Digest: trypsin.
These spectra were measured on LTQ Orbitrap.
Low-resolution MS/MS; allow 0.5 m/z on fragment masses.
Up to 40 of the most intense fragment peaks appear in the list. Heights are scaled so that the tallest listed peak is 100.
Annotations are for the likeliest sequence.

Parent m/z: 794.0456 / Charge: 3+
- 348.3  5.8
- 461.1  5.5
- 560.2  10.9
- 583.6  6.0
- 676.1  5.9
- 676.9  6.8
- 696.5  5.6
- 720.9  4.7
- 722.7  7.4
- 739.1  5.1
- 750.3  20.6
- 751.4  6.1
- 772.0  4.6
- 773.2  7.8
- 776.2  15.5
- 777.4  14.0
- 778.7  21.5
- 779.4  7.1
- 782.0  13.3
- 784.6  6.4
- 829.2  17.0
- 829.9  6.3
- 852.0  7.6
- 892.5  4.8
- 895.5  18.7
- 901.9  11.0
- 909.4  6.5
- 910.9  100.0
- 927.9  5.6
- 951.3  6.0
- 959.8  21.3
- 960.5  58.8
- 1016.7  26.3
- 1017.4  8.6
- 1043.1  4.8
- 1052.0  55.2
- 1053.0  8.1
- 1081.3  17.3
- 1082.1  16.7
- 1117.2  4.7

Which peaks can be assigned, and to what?
750.3 -> y11^2; 778.7 -> y12^2 +G; 829.2 -> y13^2 +T; 910.9 -> y14^2 +Y; 960.5 -> y15^2 +V; 1016.7 -> y16^2 +L; 1117.2 -> y18^2 +AE; 348.3 -> b3 +FAE; 461.1 -> b4 +L; 560.2 -> b5 +V; 901.9 -> y14-H2O^2

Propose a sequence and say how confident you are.
FAELVYTGFWHSPEC(cam)EFVR(+6)
Estimated probability: 99%